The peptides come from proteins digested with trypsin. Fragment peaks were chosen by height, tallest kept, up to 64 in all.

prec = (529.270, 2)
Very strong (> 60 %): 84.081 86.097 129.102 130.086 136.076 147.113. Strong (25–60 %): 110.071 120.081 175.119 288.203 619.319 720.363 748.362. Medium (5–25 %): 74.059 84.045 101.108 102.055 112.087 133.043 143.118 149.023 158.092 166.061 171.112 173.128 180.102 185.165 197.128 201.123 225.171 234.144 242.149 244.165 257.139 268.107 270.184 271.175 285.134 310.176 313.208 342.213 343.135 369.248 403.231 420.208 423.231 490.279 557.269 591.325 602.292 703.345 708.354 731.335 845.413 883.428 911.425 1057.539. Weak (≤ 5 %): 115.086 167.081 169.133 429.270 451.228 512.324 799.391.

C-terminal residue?
Lysine (K).

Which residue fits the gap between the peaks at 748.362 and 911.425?
The two peaks differ by 163.063; this matches tyrosine (Y), residue mass 163.063.

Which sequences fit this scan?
{"RIYGEEYK": "fairly high, 95%"}

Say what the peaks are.
84.045 (imm(E-H2O)); 84.081 (imm(K-NH3)); 86.097 (imm(L/I)); 101.108 (imm(K)); 102.055 (imm(E)); 112.087 (imm(R-NH3)); 129.102 (y1-H2O+); 130.086 (y1-NH3+); 136.076 (imm(Y)); 147.113 (y1+); 310.176 (y2+); 490.279 (b4+); 591.325 (a5+); 602.292 (b5-NH3+); 619.319 (b5+); 720.363 (a6+); 731.335 (b6-NH3+); 748.362 (b6+); 883.428 (a7+); 911.425 (b7+)

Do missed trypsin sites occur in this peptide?
Yes, 1: after R1.